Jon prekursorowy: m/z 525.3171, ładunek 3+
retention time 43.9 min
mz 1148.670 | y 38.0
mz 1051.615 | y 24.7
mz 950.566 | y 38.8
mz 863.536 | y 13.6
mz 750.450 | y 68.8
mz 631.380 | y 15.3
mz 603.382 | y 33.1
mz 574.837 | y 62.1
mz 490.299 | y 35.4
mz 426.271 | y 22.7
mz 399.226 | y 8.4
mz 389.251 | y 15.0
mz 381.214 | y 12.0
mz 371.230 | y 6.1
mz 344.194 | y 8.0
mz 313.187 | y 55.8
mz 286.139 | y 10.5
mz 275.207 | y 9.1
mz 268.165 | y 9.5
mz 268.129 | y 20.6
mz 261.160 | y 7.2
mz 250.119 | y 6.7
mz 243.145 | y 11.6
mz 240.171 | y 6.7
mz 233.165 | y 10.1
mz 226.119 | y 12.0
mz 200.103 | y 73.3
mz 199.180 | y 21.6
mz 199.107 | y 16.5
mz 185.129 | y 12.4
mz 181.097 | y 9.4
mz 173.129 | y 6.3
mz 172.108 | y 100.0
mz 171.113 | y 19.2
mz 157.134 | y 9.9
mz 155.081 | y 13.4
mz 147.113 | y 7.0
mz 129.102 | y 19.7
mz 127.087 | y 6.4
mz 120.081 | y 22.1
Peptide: (cam)-AAILPTSIFLTNKK (confidence 0.75); else something else (confidence 0.25)
Measured neutral mass: 1572.929 Da
Fragment annotation: 120.081 [immonium F], 129.102 [y1-18], 147.113 [y1], 157.134 [int(AI-28)], 171.113 [int(PT-28)], 172.108 [a2], 181.097 [int(PT-18)], 185.129 [int(AI)], 199.107 [int(PT)], 200.103 [b2], 233.165 [int(IF-28)], 243.145 [int(NK)], 261.160 [int(IF)], 268.129 [int(PTS-18)], 275.207 [y2], 286.139 [int(PTS)], 313.187 [b3], 344.194 [int(TNK)], 389.251 [y3], 399.226 [int(LPTS)], 426.271 [b4], 490.299 [y4], 574.837 [y10^2], 603.382 [y5], 631.380 [y11^2], 750.450 [y6], 863.536 [y7], 950.566 [y8], 1051.615 [y9], 1148.670 [y10]

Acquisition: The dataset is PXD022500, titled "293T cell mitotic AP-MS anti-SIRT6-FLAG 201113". Material from Homo sapiens was analysed. Recorded for this sample: strain: HEK293T; material: cells; treatment: paclitaxel (mitotic arrest); time: mitosis; medium: DMEM with 10% fetal bovine serum; extract: anti-FLAG immunoprecipitation, in-gel digest. The digest was prepared with trypsin. Fragmentation: HCD; instrument: Q Exactive HF.